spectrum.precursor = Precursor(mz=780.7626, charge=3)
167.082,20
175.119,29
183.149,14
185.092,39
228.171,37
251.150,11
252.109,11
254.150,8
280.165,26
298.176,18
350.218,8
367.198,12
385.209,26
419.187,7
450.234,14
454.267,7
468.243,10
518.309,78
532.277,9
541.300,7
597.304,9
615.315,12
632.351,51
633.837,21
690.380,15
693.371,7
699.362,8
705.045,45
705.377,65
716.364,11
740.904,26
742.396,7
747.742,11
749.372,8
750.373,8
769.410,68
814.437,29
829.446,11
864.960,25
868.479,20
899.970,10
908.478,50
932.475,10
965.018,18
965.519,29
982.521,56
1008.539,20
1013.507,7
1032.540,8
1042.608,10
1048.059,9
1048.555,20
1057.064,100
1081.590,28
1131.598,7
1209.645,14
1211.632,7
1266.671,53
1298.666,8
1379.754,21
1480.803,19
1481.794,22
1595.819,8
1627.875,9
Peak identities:
mz,ion
1057.064,y19++
518.309,y4
769.410,y6
705.377,y19+++ isotope
982.521,y8
1266.671,y11
632.351,y5
908.478,y16++
705.045,y19+++
185.092,int. PS
228.171,b2
965.519,y17++ isotope
175.119,y1
814.437,y14++
1081.590,y9
385.209,y6++
740.904,y13++
864.960,y15++
1481.794,y13 isotope
633.837,y11++
1379.754,y12
167.082,int. PS-H2O
868.479,y7
1048.555,y19-NH3++
1008.539,y18++
1480.803,y13
298.176,b6-NH3++
965.018,y17++
690.380,y12++
1209.645,y10
747.742,y20+++
252.109,int. HN
899.970,y16-NH3++
1627.875,y14
1048.059,y19-H2O++
541.300,y9++
First choice: VKPSISTFTLGQVNVHNPFVR
Confidence: 99%
Chemical formula: C107H170N30O29
Monoisotopic mass: 2339.2750 Da
Intensity explained: 80%
Cleavages seen: 18 of 20
From protein: Vitellogenin (NEMVEDRAFT_v1g205229, A7S177)
Position in protein: 958-978
Observed mass: 2339.266 Da
Order not shown by the fragments: P18-V20

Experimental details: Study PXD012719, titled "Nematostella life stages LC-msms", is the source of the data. The sample material stems from Nematostella vectensis. Proteins were subjected to digestion with trypsin. Peptides were fragmented with HCD and the spectra were recorded on Q Exactive.